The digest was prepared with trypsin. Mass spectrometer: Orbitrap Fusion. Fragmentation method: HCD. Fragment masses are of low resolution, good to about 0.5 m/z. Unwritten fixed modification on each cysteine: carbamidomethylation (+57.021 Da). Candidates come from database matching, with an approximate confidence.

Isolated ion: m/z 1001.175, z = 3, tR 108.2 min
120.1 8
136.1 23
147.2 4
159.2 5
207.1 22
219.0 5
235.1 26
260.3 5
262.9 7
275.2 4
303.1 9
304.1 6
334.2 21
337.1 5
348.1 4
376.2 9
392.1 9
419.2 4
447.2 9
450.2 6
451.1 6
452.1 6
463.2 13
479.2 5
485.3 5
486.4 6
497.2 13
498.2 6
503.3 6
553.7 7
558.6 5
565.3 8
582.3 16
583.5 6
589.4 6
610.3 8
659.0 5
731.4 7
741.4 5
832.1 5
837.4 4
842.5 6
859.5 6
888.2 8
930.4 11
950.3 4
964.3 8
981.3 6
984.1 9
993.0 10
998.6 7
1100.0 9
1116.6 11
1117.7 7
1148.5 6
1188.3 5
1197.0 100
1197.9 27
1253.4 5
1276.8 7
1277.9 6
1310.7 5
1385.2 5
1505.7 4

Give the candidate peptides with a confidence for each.
YAFDLPPSLVHQEFAAVWAQVEQDLK
Chance of being right: 99%

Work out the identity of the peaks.
Imm-F (120.1); Imm-Y (136.1); y1+ (147.2); Imm-W (159.2); a2+ (207.1); b2+ (235.1); y2+ (260.3); b4-H2O+ (479.2); y4-H2O+ (485.3); b4+ (497.2); b4+ M+1 (498.2); y4+ (503.3); a5+ (582.3); b5+ (610.3); y6+ (731.4); y7-NH3+ (842.5); y7+ (859.5); y8+ (930.4); y16++ (950.3); y19++ (1100.0); y9+ (1116.6); y9+ M+1 (1117.7); y21++ (1197.0); y22++ (1253.4); y23++ (1310.7)

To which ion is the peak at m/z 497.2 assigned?
m/z 497.2 is identified as b4+, representing the first 4 residues (YAFD), charge 1+.

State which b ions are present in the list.
b2, b4 and b5.

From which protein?
Trigger factor (tig, A9W5F4), residues 308 to 333.